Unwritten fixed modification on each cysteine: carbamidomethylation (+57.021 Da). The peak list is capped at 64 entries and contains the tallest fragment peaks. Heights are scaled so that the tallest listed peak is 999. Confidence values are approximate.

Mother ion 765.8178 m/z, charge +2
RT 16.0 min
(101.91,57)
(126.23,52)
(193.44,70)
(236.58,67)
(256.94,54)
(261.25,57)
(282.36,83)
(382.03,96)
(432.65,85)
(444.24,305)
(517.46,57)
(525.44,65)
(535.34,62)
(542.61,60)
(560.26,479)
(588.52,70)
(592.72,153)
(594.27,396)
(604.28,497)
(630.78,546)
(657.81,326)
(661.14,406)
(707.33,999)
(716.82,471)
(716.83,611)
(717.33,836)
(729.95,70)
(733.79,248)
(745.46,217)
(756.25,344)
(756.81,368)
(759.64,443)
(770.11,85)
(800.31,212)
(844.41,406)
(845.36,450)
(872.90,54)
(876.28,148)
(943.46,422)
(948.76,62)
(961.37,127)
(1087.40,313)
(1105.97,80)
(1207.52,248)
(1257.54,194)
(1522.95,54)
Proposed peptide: RS[Phospho]PS[Phospho]VSSPEPAEK (confidence 0.85)
Formula: C57H97N17O28P2
Calculated mass: 1529.6164 Da
Precursor mass error: +3.0 ppm
Share of listed intensity explained: 24%
Backbone bonds with an ion: 5 of 12
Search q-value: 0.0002
Protein match: Serine/arginine repetitive matrix protein 2 (SRRM2, Q9UQ35)
Observed mass: 1529.621 Da
What each peak is:
444.24	y4+
844.41	y8+
943.46	y9+
1207.52	y11+
592.72	b10++
756.25	b6-H2O+
716.82	precursor-H3PO4++
756.81	precursor-H2O++

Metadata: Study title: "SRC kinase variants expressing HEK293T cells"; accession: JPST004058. Species sampled: Homo sapiens. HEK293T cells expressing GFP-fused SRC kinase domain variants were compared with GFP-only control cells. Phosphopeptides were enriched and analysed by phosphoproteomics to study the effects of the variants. The sample: strain: HEK293T; material: cell lysate; extract: TiO2 phosphopeptide enrichment. The digest was prepared with trypsin.